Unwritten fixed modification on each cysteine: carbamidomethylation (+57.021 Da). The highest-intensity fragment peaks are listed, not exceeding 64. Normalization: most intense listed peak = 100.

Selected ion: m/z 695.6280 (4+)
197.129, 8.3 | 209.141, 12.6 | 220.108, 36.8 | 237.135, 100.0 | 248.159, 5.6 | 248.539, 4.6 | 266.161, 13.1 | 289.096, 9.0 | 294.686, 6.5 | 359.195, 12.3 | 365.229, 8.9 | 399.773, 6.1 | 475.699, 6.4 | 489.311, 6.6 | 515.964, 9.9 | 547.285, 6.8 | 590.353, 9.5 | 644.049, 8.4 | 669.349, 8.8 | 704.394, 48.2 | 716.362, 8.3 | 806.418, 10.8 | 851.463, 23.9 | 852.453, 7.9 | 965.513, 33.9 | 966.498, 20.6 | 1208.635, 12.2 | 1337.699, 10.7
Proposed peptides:
1. VHKPPKVQEKCQLEINFNTLQTK: 90%
Mods: only the fixed ones; Monoisotopic mass: 2778.4851 Da; Explained intensity: 62%; Bond coverage: 8 of 22
Labelled peaks:
y2: 248.159
y4: 489.311
y5: 590.353
y6: 704.394
y7: 851.463
y8: 965.513
b2: 237.135
b3: 365.229
y3-NH3: 359.195
a2: 209.141
internal-HK: 266.161
internal-CQ: 289.096

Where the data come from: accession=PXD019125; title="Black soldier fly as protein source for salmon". Organism(s): Salmo salar. Sample details: material: skin mucus; time: 7 weeks of feeding. The protease used was trypsin. Mass spectrometer Q Exactive, fragmentation HCD.